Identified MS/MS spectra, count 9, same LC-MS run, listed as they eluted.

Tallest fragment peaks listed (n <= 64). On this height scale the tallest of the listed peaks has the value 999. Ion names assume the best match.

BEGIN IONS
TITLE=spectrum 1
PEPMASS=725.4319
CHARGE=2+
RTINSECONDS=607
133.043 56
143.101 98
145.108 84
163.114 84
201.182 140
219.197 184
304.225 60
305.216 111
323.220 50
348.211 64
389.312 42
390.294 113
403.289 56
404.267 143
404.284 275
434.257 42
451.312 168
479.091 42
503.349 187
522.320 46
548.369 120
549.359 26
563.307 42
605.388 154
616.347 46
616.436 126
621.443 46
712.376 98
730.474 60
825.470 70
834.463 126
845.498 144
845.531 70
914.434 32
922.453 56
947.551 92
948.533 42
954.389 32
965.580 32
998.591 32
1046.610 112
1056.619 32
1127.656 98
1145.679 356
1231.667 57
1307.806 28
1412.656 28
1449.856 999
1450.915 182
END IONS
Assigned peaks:
451.312 → y1
548.369 → y2
605.388 → y3
834.463 → y5
947.551 → y6
1046.610 → y7
404.284 → b1
503.349 → b2
616.436 → b3
730.474 → b4
845.498 → b5
Peptide call: [+304.2054]-VVINDGPK[+304.2054] 99%

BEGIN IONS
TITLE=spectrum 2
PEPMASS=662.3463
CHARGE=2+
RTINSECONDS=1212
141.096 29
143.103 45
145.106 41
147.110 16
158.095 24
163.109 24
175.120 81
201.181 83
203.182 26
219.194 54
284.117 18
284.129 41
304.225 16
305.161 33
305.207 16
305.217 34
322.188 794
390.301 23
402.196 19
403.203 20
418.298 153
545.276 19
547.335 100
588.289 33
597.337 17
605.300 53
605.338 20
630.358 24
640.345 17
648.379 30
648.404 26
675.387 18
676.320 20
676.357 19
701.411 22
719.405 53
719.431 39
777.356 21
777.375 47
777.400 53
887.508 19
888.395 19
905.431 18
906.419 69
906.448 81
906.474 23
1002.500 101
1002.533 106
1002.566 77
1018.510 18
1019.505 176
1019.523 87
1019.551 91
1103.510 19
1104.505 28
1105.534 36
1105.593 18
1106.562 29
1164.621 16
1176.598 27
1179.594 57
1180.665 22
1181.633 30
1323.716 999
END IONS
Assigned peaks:
175.120 → y1
322.188 → y2
605.300 → y5
777.400 → y7
906.419 → y8
418.298 → b1
547.335 → b2
648.379 → b3
719.431 → b4
887.508 → b6
1002.533 → b7
158.095 → y1-17
305.161 → y2-17
588.289 → y5-17
701.411 → b4-18
390.301 → a1
1323.716 → parent
Peptide call: [+304.2054]-LETAPADFR 99%

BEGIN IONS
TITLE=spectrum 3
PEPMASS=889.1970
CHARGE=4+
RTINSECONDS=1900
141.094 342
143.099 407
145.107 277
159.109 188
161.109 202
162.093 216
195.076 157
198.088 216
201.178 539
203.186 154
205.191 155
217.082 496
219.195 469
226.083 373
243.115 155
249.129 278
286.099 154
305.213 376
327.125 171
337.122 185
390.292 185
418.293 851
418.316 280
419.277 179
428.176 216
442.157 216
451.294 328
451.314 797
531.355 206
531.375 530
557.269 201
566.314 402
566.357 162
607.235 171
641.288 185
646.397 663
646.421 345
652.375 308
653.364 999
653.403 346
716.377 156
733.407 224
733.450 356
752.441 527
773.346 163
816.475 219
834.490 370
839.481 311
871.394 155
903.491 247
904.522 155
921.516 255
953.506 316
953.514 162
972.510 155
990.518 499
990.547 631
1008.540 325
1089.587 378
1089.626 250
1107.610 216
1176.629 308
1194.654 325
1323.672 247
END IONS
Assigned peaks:
451.314 → y1
653.364 → y3
752.441 → y4
839.481 → y5
953.514 → y6
418.293 → b1
531.375 → b2
646.397 → b3
733.450 → b4
834.490 → b5
921.516 → b6
1008.540 → b7
1107.610 → b8
1194.654 → b9
1323.672 → b10
816.475 → b5-18
903.491 → b6-18
990.547 → b7-18
1089.626 → b8-18
1176.629 → b9-18
390.292 → a1
Peptide call: [+304.2054]-ILDSTSSVSESQQNVQTSEFENSVSDK[+304.2054] 99%

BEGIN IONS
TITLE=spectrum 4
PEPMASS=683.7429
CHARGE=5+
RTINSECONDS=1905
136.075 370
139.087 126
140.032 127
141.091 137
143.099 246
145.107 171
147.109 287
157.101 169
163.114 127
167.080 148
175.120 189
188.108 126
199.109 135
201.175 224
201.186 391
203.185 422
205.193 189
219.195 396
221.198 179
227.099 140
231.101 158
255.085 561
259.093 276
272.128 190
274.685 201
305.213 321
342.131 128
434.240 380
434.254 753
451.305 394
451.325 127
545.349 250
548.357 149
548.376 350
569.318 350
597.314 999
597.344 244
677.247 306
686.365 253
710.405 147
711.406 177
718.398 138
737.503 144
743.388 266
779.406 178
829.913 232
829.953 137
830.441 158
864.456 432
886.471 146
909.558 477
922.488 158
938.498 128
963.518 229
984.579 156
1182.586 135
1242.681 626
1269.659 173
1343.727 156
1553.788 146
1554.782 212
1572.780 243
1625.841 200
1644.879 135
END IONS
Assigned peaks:
175.120 → y1
984.579 → y5
779.406 → y10^2+
886.471 → y12^2+
737.503 → b1
909.558 → b3
1242.681 → b6
686.365 → b7^2+
743.388 → b8^2+
1554.782 → b9-18
1625.841 → b10-18
305.213 → tag ion
Peptide call: [+304.2054]-K[+304.2054]GDFADENSAITESDIEETFK[+304.2054]R 90%

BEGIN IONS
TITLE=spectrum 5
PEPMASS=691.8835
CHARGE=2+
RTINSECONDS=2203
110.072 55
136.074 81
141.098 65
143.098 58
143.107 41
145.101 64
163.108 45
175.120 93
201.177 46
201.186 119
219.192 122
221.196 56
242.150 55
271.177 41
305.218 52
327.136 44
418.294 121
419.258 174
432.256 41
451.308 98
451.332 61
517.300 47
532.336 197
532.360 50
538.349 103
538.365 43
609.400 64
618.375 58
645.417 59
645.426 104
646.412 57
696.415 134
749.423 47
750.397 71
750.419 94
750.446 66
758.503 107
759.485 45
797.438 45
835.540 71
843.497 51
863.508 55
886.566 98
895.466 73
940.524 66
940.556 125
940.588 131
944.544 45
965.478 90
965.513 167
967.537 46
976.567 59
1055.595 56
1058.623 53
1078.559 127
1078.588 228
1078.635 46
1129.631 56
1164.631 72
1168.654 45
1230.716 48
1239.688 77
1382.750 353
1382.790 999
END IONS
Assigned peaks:
175.120 → y1
749.423 → y6
965.513 → y8
418.294 → b1
797.438 → b4
967.537 → b6
271.177 → y2-17
1078.559 → b7-17
1382.790 → parent
136.074 → immonium Y
Peptide call: [+304.2054]-ISEYVAQLR 90%
Probably co-isolated: [+304.2054]-NLILQGDATFSASK[+304.2054]/3 at m/z 691.71, with b2 532.336, y2 538.349, b3 645.426, y4 696.415, b4 758.503, b5 886.566

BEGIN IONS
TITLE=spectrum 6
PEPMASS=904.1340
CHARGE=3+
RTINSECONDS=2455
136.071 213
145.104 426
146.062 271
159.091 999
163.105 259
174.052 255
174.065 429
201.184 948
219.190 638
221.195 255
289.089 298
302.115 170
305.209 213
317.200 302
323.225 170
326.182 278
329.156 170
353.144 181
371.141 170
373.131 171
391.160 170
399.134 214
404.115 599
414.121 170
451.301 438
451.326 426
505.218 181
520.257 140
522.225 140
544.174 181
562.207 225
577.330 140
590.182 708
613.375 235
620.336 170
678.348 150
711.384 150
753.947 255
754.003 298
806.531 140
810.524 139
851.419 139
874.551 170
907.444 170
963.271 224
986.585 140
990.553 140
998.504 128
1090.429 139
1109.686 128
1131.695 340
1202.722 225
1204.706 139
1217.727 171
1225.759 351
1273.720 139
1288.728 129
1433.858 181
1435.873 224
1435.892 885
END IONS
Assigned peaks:
451.326 → y1
1225.759 → y5
1435.892 → y7
810.524 → y9^2+
874.551 → y10^2+
289.089 → b2
404.115 → b3
590.182 → b4
146.062 → a1
159.091 → immonium W
Peptide call: [+42.0106]-MDDWEDEQIAPIDLNK[+304.2054]K[+304.2054] 99%

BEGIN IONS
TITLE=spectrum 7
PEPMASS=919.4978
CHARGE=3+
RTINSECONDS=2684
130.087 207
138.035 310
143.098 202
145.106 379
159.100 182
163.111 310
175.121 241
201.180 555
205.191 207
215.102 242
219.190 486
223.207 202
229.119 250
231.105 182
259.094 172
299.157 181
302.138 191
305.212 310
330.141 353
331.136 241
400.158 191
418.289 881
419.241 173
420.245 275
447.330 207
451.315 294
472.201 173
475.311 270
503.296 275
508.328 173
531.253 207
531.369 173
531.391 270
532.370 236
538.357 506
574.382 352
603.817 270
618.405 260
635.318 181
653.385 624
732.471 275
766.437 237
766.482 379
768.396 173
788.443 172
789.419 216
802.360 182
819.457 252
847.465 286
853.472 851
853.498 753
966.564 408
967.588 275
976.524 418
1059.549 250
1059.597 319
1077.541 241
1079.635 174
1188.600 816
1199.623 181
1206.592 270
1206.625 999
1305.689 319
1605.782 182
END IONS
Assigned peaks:
451.315 → y1
538.357 → y2
653.385 → y3
853.498 → y5
966.564 → y6
418.289 → b1
531.391 → b2
618.405 → b3
976.524 → b6
1206.625 → b8
1305.689 → b9
1059.549 → b7-18
1188.600 → b8-18
305.212 → tag ion
Peptide call: [+304.2054]-LLSNDETEVDDAALISIDSK[+304.2054] 99%

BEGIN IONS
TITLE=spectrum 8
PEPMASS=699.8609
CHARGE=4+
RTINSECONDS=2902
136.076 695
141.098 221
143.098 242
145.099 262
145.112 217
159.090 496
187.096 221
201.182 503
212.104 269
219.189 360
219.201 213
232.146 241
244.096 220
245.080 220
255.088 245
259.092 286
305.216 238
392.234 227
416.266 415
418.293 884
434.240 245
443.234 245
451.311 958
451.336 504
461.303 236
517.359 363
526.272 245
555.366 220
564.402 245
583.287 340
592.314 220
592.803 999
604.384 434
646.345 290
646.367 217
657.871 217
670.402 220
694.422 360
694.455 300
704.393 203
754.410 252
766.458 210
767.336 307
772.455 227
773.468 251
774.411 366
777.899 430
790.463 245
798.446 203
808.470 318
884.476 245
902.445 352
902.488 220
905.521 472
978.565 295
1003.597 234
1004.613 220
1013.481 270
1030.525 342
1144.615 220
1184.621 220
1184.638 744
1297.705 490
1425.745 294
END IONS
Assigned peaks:
416.266 → y4
646.345 → y6
774.411 → y7
1030.525 → y9
418.293 → b1
555.366 → b2
798.446 → b4
443.234 → b5^2+
1184.621 → b8
592.803 → b8^2+
1297.705 → b9
1425.745 → b10
777.899 → b11^2+
1013.481 → y9-17
434.240 → b5-18^2+
704.393 → b10-18^2+
Peptide call: [+304.2054]-IHDQSLADLQEVLQQQTEAIGR 99%

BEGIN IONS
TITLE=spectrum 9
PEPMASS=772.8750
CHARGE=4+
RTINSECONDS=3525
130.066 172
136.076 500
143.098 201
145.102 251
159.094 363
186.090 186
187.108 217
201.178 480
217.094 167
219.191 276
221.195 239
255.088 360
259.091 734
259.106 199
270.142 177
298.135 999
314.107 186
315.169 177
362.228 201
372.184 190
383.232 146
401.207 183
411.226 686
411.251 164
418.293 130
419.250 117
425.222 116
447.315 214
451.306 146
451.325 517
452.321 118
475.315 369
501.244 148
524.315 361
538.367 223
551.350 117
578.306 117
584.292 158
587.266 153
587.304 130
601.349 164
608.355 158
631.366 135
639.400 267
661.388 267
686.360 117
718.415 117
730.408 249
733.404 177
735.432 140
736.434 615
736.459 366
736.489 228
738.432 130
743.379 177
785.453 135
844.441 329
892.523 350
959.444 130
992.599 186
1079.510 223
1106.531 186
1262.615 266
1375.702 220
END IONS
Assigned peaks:
401.207 → y3
587.304 → y4
686.360 → y5
743.379 → y6
844.441 → y7
959.444 → y8
1106.531 → y9
1262.615 → y11
1375.702 → y12
362.228 → b1
475.315 → b2
661.388 → b3
1079.510 → b7
730.408 → b4-18
447.315 → a2
136.076 → immonium Y
159.094 → immonium W
Peptide call: [+304.2054]-GLWSESDYGSDVIIGVFDTGVWPER 99%

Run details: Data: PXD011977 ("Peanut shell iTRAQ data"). Species sampled: Arachis hypogaea. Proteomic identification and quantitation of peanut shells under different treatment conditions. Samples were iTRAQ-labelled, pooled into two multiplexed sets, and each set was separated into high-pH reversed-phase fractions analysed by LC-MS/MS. The sample: run type: fraction series; material: shell; extract: high-pH reversed-phase peptide fraction; itraq channels: mixed treatment conditions. Proteolysis: trypsin. Spectrometer: TripleTOF 5600.